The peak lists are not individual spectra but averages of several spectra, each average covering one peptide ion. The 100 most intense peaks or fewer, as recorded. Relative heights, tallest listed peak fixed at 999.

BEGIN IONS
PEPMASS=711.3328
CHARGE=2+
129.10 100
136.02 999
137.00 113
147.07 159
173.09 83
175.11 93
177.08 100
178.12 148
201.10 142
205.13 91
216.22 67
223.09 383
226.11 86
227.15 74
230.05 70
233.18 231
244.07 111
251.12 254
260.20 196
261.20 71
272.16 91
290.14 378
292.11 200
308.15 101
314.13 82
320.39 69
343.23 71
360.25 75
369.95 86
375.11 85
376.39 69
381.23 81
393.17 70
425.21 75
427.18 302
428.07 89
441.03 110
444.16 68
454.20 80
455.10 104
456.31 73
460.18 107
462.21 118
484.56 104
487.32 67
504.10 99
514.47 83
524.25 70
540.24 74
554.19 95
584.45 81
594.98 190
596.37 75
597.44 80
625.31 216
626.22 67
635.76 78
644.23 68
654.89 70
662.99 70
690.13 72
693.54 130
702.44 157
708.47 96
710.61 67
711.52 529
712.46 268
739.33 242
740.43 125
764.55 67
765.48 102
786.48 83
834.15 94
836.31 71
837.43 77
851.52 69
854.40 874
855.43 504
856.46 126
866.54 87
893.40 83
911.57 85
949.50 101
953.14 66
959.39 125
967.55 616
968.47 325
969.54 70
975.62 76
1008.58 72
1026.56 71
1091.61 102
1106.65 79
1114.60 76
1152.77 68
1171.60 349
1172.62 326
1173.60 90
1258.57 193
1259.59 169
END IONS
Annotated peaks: 129.10 [y1-H2O]; 147.07 [y1]; 223.09 [a2]; 233.18 [b2-H2O]; 251.12 [b2]; 260.20 [y2]; 290.14 [b3-H2O]; 308.15 [b3]; 375.11 [y3]; 427.18 [a4]; 444.16 [y4-H2O]; 455.10 [b4]; 462.21 [y4]; 540.24 [a5]; 625.31 [y5]; 626.22 [y5 isotope]; 702.44 [p-H2O 2+]; 739.33 [y6]; 740.43 [y6 isotope]; 836.31 [y7-H2O]; 837.43 [y7-NH3]; 854.40 [y7]; 855.43 [y7 isotope]; 949.50 [y8-H2O]; 967.55 [y8]; 968.47 [y8 isotope]; 1114.60 [y9]; 1171.60 [y10]; 1172.62 [y10 isotope]; 1258.57 [y11]; 1259.59 [y11 isotope]
Assignment: YSGFLN[Deamidated]NYSDLK - 60% / YSGFLNN[Deamidated]YSDLK - 40%
Protein match: Uncharacterized lipoprotein YdcL (ydcL, P64451); Protein's organism: Escherichia coli

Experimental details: Sample from Escherichia coli. Fragmentation was carried out by HCD. Expect fragment mass errors of up to 0.5 m/z.